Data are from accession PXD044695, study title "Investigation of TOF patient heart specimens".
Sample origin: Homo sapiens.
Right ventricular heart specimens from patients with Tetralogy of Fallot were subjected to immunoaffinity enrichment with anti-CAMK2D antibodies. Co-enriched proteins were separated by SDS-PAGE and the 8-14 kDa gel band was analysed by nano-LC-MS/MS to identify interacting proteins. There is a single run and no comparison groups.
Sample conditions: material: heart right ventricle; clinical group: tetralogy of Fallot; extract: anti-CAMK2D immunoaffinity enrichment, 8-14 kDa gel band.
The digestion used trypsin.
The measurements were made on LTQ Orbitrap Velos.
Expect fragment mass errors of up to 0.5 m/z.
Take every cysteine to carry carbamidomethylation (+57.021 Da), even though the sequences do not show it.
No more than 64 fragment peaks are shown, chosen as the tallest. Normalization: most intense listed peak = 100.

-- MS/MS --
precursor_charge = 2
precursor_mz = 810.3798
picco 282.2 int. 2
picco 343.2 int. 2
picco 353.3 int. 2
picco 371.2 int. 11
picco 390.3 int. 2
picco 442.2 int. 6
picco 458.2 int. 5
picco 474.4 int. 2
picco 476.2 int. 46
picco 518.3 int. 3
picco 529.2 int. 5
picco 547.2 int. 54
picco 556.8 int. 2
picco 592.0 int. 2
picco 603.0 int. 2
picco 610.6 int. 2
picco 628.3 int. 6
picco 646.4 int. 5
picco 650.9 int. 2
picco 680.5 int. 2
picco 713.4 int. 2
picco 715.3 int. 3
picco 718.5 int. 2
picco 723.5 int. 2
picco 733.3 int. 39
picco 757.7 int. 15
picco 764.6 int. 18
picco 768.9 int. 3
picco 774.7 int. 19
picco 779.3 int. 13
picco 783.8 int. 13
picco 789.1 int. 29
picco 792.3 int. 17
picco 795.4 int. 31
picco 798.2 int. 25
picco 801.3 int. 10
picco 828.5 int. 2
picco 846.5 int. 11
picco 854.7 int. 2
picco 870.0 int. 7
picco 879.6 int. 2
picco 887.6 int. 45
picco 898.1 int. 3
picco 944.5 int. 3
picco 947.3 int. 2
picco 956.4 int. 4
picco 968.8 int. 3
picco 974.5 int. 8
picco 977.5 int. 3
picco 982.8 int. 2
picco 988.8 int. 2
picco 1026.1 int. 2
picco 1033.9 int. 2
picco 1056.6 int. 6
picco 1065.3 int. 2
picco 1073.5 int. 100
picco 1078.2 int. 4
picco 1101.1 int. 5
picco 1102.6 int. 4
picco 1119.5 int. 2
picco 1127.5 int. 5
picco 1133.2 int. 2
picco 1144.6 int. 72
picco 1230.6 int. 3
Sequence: LEFQQQLGEAPSDAS
Match probability: 99%
Monoisotopic mass: 1618.7475 Da
Mass error: -1.5 ppm
Intensity explained: 65%
Cleavages seen: 8 of 14
Protein match: Bublin coiled-coil protein (BBLN, Q9BUW7)
Residues: 68-82
Species: Homo sapiens
Stretches of unproven order: L1-F3, P11-S15
Assignments: y5-H2O = 458.2 | y5 = 476.2 | b4 = 518.3 | y6-H2O = 529.2 | y6 = 547.2 | b5-H2O = 628.3 | b5 = 646.4 | y8-H2O = 715.3 | y8 = 733.3 | b6 = 774.7 | prec-H2O²⁺ = 801.3 | y9-H2O = 828.5 | y9 = 846.5 | b7 = 887.6 | b8 = 944.5 | y10-H2O = 956.4 | y10 = 974.5 | b9-NH3 = 1056.6 | b9 = 1073.5 | y11 = 1102.6 | b10-NH3 = 1127.5 | b10 = 1144.6 | y12 = 1230.6